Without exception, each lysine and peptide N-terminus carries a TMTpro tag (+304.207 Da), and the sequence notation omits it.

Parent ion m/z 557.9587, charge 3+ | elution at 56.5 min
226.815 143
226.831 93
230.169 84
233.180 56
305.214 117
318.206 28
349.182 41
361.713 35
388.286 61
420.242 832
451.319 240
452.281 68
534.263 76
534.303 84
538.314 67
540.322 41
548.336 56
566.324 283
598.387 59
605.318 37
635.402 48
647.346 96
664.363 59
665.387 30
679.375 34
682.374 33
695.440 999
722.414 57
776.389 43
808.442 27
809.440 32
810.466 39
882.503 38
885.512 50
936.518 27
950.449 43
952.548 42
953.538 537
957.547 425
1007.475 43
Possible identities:
1. FNVGSSELNASSR	99%
Mods: only the fixed ones
Molecular formula: C64[13C]7H115N19[15N]2O25
Explained intensity: 18%
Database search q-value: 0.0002
Protein: OmpA-like domain-containing protein (B9G79_16470, A0A1Z3NC55)
Position in protein: 68-80
Taxon: Bdellovibrio bacteriovorus
Observed mass: 1670.854 Da
Residues the ladder does not order: N9-A10, S11-R13
Fragment matches: b2 = 566.324; tag ion = 305.214; y6 = 647.346; y5 = 534.263; b1 = 452.281; b4 = 722.414; y10 = 1007.475; y7 = 776.389; y9 = 950.449; y3 = 349.182; b5 = 809.440; b3 = 665.387

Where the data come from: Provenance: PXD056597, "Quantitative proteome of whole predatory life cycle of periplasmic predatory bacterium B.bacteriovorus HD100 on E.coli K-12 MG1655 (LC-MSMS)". The analysed material came from Bdellovibrio bacteriovorus HD100. Proteins were proteolysed with trypsin. Run on Orbitrap Fusion Lumos.